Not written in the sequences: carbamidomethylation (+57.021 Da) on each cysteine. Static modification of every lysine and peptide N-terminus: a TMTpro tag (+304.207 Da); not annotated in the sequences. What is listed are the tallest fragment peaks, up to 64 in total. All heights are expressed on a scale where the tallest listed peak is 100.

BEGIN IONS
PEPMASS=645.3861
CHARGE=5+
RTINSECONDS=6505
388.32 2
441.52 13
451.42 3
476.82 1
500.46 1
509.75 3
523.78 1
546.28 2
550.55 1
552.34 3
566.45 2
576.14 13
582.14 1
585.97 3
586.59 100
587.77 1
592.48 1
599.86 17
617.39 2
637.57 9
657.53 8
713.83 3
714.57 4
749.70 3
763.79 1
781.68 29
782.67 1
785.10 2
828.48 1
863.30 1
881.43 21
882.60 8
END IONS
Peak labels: y(1) +K = 451.42, y(3) +SV = 637.57, y(5) +PF = 881.43, y(5) 2+ = 441.52, y(8) 2+ +ALK = 749.70, y(9) 2+ +A = 785.10, y(11) 3+ +VQ = 599.86, b(16) 3+ = 781.68, y(5) M+1 = 882.60
Best candidate: RPEAAQLLEDVQAALKPFSVK [99%]
Modifications: only the fixed ones | Monoisotopic mass: 3221.8958 Da | Precursor mass error: -0.5 ppm | Share of listed intensity explained: 40% | Backbone bonds with an ion: 6 of 20 | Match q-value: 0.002 | Taxon: Homo sapiens

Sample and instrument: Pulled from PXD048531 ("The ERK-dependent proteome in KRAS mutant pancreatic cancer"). The sample under study is from Homo sapiens. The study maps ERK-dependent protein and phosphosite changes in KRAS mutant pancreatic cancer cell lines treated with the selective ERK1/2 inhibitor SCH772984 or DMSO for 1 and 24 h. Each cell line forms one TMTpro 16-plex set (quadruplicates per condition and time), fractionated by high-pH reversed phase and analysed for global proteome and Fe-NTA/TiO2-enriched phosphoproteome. Urea lysis, reduction/alkylation, LysC/trypsin digestion, TMTpro 16-plex labelling, high-pH RP fractionation (24 proteome fractions; Fe-NTA then TiO2 phosphoenrichment), nanoLC C18 120 min on Orbitrap Fusion Lumos, SPS-MS3 for proteome, HCD MS2 for phosphoproteome. Sample conditions: material: cultured cells; health: pancreatic ductal adenocarcinoma (KRAS mutant); extract: total peptides (global proteome); multiplexed conditions: SCH772984 1 uM vs vehicle (DMSO), 1 h and 24 h; fraction: 8. Proteins were cut into peptides with trypsin. Which instrument and fragmentation? Orbitrap Fusion Lumos and CID. Low-resolution MS/MS; allow 0.5 m/z on fragment masses.